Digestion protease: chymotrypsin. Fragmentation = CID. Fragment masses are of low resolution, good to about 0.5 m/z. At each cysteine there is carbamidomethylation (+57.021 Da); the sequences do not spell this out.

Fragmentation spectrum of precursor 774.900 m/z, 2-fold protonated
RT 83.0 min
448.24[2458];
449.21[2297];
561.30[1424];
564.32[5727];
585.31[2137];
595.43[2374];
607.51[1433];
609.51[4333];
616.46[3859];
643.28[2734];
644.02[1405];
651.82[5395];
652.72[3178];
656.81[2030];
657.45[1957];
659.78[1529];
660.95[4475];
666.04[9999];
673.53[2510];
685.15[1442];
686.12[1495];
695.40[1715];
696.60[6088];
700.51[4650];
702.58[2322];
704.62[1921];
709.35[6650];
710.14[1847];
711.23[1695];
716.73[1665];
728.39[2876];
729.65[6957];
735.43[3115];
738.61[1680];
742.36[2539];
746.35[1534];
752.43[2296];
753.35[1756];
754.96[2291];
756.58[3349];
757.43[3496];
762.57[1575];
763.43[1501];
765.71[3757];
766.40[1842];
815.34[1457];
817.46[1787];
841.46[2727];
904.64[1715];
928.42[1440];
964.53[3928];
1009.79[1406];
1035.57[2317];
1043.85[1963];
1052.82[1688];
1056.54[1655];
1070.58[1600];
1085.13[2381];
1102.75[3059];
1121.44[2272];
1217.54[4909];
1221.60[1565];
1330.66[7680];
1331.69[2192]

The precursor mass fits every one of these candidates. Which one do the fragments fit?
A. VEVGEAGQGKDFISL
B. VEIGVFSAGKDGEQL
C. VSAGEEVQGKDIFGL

Candidate A.

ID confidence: 0.99
Peak labels: 585.31 b6 | 609.51 b12++ | 660.95 y13++ | 666.04 b13++ | 709.35 b14++ | 752.43 b8-H2O | 765.71 prec-H2O++ | 964.53 y9 | 1035.57 y10 | 1070.58 b11 | 1217.54 b12 | 1221.60 y12 | 1330.66 b13 | 1331.69 b13 iso1